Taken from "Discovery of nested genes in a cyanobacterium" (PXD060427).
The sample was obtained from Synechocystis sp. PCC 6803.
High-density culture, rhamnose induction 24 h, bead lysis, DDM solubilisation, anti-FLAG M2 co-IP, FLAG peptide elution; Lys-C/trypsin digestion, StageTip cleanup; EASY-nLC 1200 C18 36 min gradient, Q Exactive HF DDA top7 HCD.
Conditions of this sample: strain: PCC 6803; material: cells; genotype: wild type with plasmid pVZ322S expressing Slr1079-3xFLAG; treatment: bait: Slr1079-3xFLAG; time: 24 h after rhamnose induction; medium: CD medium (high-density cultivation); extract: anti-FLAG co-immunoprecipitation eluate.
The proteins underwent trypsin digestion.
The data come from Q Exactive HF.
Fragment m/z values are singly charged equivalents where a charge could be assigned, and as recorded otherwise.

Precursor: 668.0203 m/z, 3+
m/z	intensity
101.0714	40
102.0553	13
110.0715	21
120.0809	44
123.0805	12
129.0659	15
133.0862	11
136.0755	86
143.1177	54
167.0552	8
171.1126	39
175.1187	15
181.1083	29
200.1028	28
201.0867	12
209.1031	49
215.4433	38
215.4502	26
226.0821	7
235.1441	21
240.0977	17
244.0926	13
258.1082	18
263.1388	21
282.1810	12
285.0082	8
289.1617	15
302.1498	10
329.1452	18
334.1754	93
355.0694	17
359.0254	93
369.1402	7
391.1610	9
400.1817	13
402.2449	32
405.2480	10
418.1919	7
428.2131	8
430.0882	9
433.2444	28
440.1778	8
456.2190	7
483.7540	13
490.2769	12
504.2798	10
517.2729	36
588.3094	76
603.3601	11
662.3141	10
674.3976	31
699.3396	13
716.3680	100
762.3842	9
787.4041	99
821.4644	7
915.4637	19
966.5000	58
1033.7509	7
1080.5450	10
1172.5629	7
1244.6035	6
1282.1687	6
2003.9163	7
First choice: HAPALLAFTNPTTNSYKR - 99%
Elemental formula: C90H140N26O26 | Mass error: -2.1 ppm | Share of listed intensity explained: 39% | Bond coverage: 9 of 17 | From protein: Glutamine synthetase (glnA, P77961) | Taxon: Synechocystis sp. | Order not fixed by the main ion series: H1-A2, P3-L5, P11-T13, N14-K17
Explained peaks: 175.1187 = y(1); 334.1754 = y(5)^2+; 966.5000 = y(8); 483.7540 = y(8)^2+; 1080.5450 = y(9); 209.1031 = b(2); 490.2769 = b(5); 603.3601 = b(6); 674.3976 = b(7); 821.4644 = b(8); 716.3680 = b(14)-H2O^2+; 181.1083 = a(2); 282.1810 = int. PAL; 433.2444 = int. LAFT; 110.0715 = imm H; 120.0809 = imm F; 136.0755 = imm Y